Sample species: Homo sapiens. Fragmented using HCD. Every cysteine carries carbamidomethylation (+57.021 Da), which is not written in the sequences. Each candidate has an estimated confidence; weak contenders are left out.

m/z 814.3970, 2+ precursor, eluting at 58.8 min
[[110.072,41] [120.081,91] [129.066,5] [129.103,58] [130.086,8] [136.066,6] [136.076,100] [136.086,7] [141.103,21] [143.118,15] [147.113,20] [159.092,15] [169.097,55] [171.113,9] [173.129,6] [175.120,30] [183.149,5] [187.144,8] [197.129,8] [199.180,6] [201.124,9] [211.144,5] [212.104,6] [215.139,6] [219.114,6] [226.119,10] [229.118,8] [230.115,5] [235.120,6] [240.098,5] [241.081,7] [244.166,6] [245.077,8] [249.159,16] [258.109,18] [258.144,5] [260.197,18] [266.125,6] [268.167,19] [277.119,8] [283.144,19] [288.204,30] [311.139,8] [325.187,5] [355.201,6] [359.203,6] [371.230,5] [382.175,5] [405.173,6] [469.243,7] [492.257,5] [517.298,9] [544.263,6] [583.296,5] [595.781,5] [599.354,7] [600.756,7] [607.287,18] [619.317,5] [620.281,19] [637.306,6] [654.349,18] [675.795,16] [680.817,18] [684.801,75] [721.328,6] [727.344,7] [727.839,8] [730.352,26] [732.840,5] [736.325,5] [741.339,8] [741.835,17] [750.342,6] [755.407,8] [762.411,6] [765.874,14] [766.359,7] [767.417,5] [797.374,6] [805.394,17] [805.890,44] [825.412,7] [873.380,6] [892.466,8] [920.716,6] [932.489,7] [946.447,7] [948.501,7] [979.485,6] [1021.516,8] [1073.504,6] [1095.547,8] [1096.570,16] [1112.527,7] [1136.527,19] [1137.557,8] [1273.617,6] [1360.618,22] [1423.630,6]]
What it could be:
- PAVSHDEHTHQEIK | 99%
Mods: none
Formula: C69H106N22O24
Mass error: +2.7 ppm
Explained intensity: 52%
Bond coverage: 13 of 13
Source protein: Lipoamide acyltransferase component of branched-chain alpha-keto acid dehydrogenase complex, mitochondrial (DBT, P11182)
Species: Homo sapiens
Measured neutral mass: 1626.779 Da
Ion assignments: 110.072 is immonium H, 129.103 is y1-H2O, 130.086 is y1-NH3, 141.103 is a2, 143.118 is internal-AV-CO, 147.113 is y1, 169.097 is b2, 171.113 is internal-AV, 230.115 is internal-QE-CO, 240.098 is internal-QE-H2O, 245.077 is internal-DE, 258.109 is internal-QE, 258.144 is internal-AVS, 260.197 is y2, 266.125 is internal-HQ, 268.167 is b3, 355.201 is b4, 371.230 is y3-H2O, 492.257 is b5, 517.298 is y4, 607.287 is b6, 620.281 is b11^2, 637.306 is y10^2, 654.349 is y5, 675.795 is b12-H2O^2, 680.817 is y11^2, 684.801 is b12^2, 730.352 is y12^2, 732.840 is b13-NH3^2, 736.325 is b7, 741.339 is b13^2, 755.407 is y6, 765.874 is y13^2, 805.394 is p-H2O^2, 805.890 is p-NH3^2, 873.380 is b8, 892.466 is y7, 1021.516 is y8, 1136.527 is y9, 1273.617 is y10, 1360.618 is y11